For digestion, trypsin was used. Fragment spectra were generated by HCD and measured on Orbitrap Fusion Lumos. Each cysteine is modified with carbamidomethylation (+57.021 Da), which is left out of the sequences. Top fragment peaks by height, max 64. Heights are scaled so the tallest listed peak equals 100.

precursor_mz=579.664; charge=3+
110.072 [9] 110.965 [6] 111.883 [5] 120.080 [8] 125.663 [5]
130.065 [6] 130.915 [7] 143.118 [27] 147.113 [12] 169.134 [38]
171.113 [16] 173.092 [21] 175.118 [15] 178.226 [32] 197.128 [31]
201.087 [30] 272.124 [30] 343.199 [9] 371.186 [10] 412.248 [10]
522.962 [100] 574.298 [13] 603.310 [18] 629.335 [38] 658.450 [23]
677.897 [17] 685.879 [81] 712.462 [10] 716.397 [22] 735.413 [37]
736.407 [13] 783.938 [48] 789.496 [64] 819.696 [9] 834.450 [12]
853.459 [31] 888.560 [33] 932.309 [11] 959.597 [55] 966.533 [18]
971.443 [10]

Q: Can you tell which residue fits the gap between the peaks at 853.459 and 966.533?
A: Observed difference: 113.074. Matching residue: leucine or isoleucine (L/I). Residue mass: 113.084.

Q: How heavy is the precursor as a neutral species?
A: 1735.970 Da, the result of (m/z minus 1.00728) times 3.

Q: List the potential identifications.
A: VAPVLYQLHLEALDR
Confidence: confident, 99%

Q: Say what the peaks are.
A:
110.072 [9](Imm-H) 110.965 [6](unassigned) 111.883 [5](unassigned) 120.080 [8](unassigned) 125.663 [5](unassigned)
130.065 [6](unassigned) 130.915 [7](unassigned) 143.118 [27](a2) 147.113 [12](unassigned) 169.134 [38](unassigned)
171.113 [16](b2) 173.092 [21](unassigned) 175.118 [15](y1) 178.226 [32](unassigned) 197.128 [31](unassigned)
201.087 [30](unassigned) 272.124 [30](unassigned) 343.199 [9](unassigned) 371.186 [10](unassigned) 412.248 [10](unassigned)
522.962 [100](y13^3+) 574.298 [13](unassigned) 603.310 [18](y5) 629.335 [38](y10^2+) 658.450 [23](unassigned)
677.897 [17](unassigned) 685.879 [81](y11^2+) 712.462 [10](unassigned) 716.397 [22](y6) 735.413 [37](y12^2+)
736.407 [13](unassigned) 783.938 [48](y13^2+) 789.496 [64](unassigned) 819.696 [9](unassigned) 834.450 [12](unassigned)
853.459 [31](y7) 888.560 [33](unassigned) 932.309 [11](unassigned) 959.597 [55](unassigned) 966.533 [18](y8)
971.443 [10](unassigned)
Likely interfering peptide: AEAVMAILLTK/2 at m/z 580.34, with y1 147.113, b2 201.087, b3 272.124, y6 658.450, y7 789.496, y8 888.560, y9 959.597